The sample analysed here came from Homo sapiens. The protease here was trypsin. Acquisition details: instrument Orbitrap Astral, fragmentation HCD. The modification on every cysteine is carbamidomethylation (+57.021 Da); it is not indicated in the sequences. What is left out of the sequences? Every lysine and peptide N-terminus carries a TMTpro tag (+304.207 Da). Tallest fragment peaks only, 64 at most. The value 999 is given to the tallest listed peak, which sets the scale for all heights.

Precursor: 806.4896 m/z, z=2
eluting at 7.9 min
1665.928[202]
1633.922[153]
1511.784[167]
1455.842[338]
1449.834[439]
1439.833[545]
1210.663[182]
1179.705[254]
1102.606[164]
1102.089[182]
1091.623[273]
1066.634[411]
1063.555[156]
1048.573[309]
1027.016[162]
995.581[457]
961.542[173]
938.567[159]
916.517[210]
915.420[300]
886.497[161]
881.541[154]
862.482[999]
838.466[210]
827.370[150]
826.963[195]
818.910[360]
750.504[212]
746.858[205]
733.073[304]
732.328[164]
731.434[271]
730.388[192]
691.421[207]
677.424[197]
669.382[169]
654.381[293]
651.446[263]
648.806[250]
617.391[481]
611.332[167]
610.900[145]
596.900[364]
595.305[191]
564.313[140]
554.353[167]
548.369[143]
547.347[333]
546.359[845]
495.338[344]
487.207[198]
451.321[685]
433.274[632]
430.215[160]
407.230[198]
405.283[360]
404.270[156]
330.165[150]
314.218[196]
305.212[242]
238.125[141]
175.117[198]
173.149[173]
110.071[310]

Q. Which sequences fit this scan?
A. QLAGGMVSLK
How sure: very strong, 99%
Lower-ranked matches: nothing close

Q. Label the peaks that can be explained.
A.
  862.482 b6+
  546.359 b2+
  451.321 y1+
  433.274 b1+
  617.391 b3+
  995.581 y7+
  1066.634 y8+
  405.283 a1+
  1048.573 b8+
  731.434 b5+
  651.446 y3+
  1179.705 y9+
  305.212 cleaved tag
  750.504 y4+
  961.542 b7+
  938.567 y6+
  881.541 y5+

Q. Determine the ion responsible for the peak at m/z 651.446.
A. What appears at m/z 651.446 is y3+, namely the last 3 residues (SLK), charge 1+.

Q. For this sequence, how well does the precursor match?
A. From the calculated m/z, 806.4910, an error of -1.8 ppm follows.